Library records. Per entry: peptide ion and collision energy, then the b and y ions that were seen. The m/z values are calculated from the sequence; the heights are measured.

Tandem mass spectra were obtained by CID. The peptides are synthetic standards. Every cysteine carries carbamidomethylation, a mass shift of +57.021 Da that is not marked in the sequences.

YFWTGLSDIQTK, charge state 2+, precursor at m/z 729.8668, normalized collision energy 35
1312.621 <6> b11
1295.663 <3> y11
1211.573 <11> b10
1148.595 <73> y10
1083.515 <12> b9
970.430 <7> b8
962.515 <80> y9
861.468 <100> y8
855.404 <9> b7
804.446 <29> y7
768.372 <31> b6
691.362 <81> y6
655.287 <13> b5
648.335 <5> y11++
604.330 <31> y5
598.266 <33> b4
574.801 <61> y10++
497.218 <23> b3
489.303 <13> y4
431.237 <1> y8++
402.727 <1> y7++
376.219 <10> y3
346.185 <1> y6++
311.139 <27> b2
248.160 <5> y2

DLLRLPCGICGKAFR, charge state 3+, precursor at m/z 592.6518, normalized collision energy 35
1255.629 <2> b11
1198.607 <2> b10
1165.561 <1> y10
1068.508 <3> y9
1038.576 <24> b9
925.492 <43> b8
908.477 <13> y8
868.471 <12> b7
851.456 <7> y7
801.418 <10> b14++
774.419 <97> y13++
738.372 <100> y6
727.884 <7> b13++
717.876 <30> y12++
708.440 <11> b6
692.365 <3> b12++
639.826 <19> y11++
628.318 <2> b11++
611.388 <26> b5
583.284 <83> y10++
578.341 <70> y5
534.758 <13> y9++
521.319 <17> y4
519.792 <13> b9++
498.303 <24> b4
463.250 <19> b8++
454.742 <12> y8++
426.231 <7> y7++
393.224 <21> y3
369.689 <21> y6++
354.724 <3> b6++
342.202 <4> b3
322.187 <7> y2
306.197 <2> b5++
289.674 <5> y5++
261.163 <2> y4++
249.655 <1> b4++
229.118 <14> b2
197.116 <2> y3++
175.119 <5> y1

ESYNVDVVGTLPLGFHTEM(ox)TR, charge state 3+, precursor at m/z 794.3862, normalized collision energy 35
1591.800 <1> b15
1475.731 <1> y13
1274.626 <1> b12
1204.578 <9> y10
1107.525 <1> y9
1104.020 <1> b20++
1083.038 <5> y19++
1064.490 <1> b10
1001.507 <15> y18++
994.441 <4> y8
979.978 <1> b18++
963.442 <2> b9
944.485 <24> y17++
937.420 <1> y7
906.420 <8> b8
864.933 <1> b16++
837.438 <19> y15++
807.352 <4> b7
790.351 <1> y6
787.903 <17> y14++
738.369 <100> y13++
709.858 <20> y12++
708.284 <2> b6
659.335 <22> y11++
653.292 <3> y5
602.793 <34> y10++
593.257 <9> b5
554.266 <1> y9++
552.245 <1> y4
497.724 <2> y8++
494.188 <1> b4
469.213 <1> y7++
423.202 <1> y3
395.679 <1> y6++
380.145 <1> b3
276.167 <1> y2

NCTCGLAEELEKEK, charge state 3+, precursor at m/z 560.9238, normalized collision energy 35
1277.514 <1> b11
1035.387 <1> b9
975.499 <1> y8
906.344 <1> b8
904.462 <1> y7
783.861 <16> y13++
777.302 <1> b7
767.829 <2> b13++
706.265 <1> b6
703.845 <100> y12++
653.321 <23> y11++
646.377 <2> y5
593.181 <1> b5
573.306 <8> y10++
544.795 <4> y9++
533.293 <6> y4
488.253 <5> y8++
404.250 <3> y3
388.213 <1> y6++
376.129 <1> b3
323.692 <1> y5++
276.155 <2> y2
275.081 <8> b2
267.150 <1> y4++

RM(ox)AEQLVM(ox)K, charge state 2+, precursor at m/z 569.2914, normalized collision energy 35
991.470 <24> b8
981.474 <4> y8
844.435 <100> b7
834.439 <2> y7
763.402 <1> y6
745.366 <34> b6
634.359 <12> y5
632.282 <15> b5
504.223 <19> b4
496.239 <10> b8++
422.721 <12> b7++
393.217 <14> y3
382.205 <1> y6++
375.181 <2> b3
373.187 <9> b6++
316.645 <1> b5++
304.144 <1> b2
294.148 <49> y2

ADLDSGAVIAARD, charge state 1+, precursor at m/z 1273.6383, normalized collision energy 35
1202.601 <1> y12
1140.601 <19> b12
1087.574 <100> y11
984.500 <1> b11
974.490 <2> y10
913.463 <1> b10
859.463 <90> y9
842.425 <2> b9
772.431 <2> y8
729.341 <1> b8
715.410 <1> y7
644.373 <1> y6
630.273 <1> b7
559.236 <1> b6
545.304 <2> y5
502.214 <1> b5
432.220 <1> y4
415.182 <1> b4
361.183 <1> y3

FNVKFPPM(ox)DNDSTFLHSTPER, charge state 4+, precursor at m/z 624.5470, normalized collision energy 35
1509.668 <1> b13
1161.031 <1> b20++
1117.531 <1> y19++
1096.510 <1> b19++
1092.518 <1> b9
1067.997 <1> y18++
1047.983 <2> b18++
1003.949 <6> y17++
997.459 <1> b17++
986.505 <4> y8
977.491 <2> b8
953.943 <1> b16++
930.415 <12> y16++
885.414 <3> b15++
881.889 <9> y15++
839.437 <4> y7
833.362 <9> y14++
830.456 <12> b7
828.872 <6> b14++
783.371 <32> y20+++
774.356 <10> b20+++
759.845 <35> y13++
745.356 <100> y19+++
733.403 <9> b6
731.342 <4> b19+++
726.353 <7> y6
712.334 <44> y18+++
704.814 <3> b12++
702.331 <16> y12++
698.991 <4> b18+++
669.635 <29> y17+++
665.309 <3> b17+++
661.298 <9> b11++
645.310 <18> y11++
636.350 <11> b5
636.298 <11> b16+++
620.612 <1> y16+++
589.294 <30> y5
588.262 <31> y15+++
587.796 <31> y10++
546.763 <6> b9++
544.280 <7> y9++
506.899 <7> y13+++
502.262 <5> y4
489.282 <10> b4
489.249 <10> b8++
468.557 <4> y12+++
430.542 <3> y11+++
420.222 <2> y7++
415.732 <4> b7++
401.214 <5> y3
392.200 <1> y10+++
367.205 <5> b6++
363.680 <5> y6++
361.187 <8> b3
329.507 <1> y8+++
318.679 <1> b5++
304.162 <3> y2
295.151 <2> y5++
262.119 <23> b2
245.145 <7> b4++
201.111 <2> y3++
175.119 <1> y1

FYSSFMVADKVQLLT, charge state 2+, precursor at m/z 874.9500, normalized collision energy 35
1629.834 <1> b14
1516.750 <5> b13
1438.761 <1> y13
1403.666 <11> b12
1351.729 <1> y12
1275.608 <10> b11
1264.697 <2> y11
1176.539 <3> b10
1117.629 <5> y10
1048.444 <6> b9
986.588 <3> y9
933.417 <5> b8
887.520 <7> y8
862.380 <14> b7
815.421 <100> b14++
801.416 <18> y14++
763.312 <8> b6
758.879 <56> b13++
719.884 <2> y13++
702.337 <18> b12++
701.456 <10> y6
676.368 <3> y12++
638.308 <4> b11++
632.852 <2> y11++
632.271 <2> b5
573.361 <2> y5
559.318 <2> y10++
485.203 <2> b4
474.292 <3> y4
444.263 <3> y8++
398.171 <1> b3
346.234 <2> y3
311.139 <1> b2

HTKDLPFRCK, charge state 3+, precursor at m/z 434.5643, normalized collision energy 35
995.542 <1> b8
935.477 <1> y7
820.450 <1> y6
707.366 <5> y5
692.373 <1> b6
610.313 <4> y4
595.320 <2> b5
582.813 <8> y9++
578.290 <14> b9++
532.289 <4> y8++
498.275 <1> b8++
482.236 <12> b4
468.242 <2> y7++
463.245 <1> y3
420.224 <3> b7++
410.729 <100> y6++
367.209 <1> b3
354.187 <17> y5++
346.690 <2> b6++
307.143 <1> y2
305.660 <1> y4++
298.164 <2> b5++
241.622 <1> b4++
239.114 <4> b2
184.108 <1> b3++
154.075 <1> y2++
147.113 <1> y1

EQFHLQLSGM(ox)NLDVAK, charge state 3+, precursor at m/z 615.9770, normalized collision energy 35
1441.747 <1> y13
1304.688 <1> y12
1191.604 <1> y11
1187.551 <1> b10
1063.545 <13> y10
1040.516 <3> b9
983.495 <5> b8
950.461 <78> y9
896.462 <16> b7
863.429 <94> y8
850.409 <19> b15++
814.891 <22> b14++
806.408 <77> y7
783.378 <14> b6
765.356 <100> b13++
721.377 <7> y13++
707.843 <14> b12++
659.372 <58> y6
655.320 <10> b5
652.848 <7> y12++
651.301 <7> b11++
596.306 <11> y11++
545.329 <21> y5
542.236 <3> b4
532.276 <77> y10++
520.762 <11> b9++
492.251 <19> b8++
475.734 <85> y9++
448.735 <16> b7++
432.245 <98> y4
432.218 <98> y8++
405.177 <4> b3
403.707 <27> y7++
392.193 <4> b6++
330.190 <1> y6++
328.164 <2> b5++
317.218 <12> y3
258.108 <3> b2
218.150 <20> y2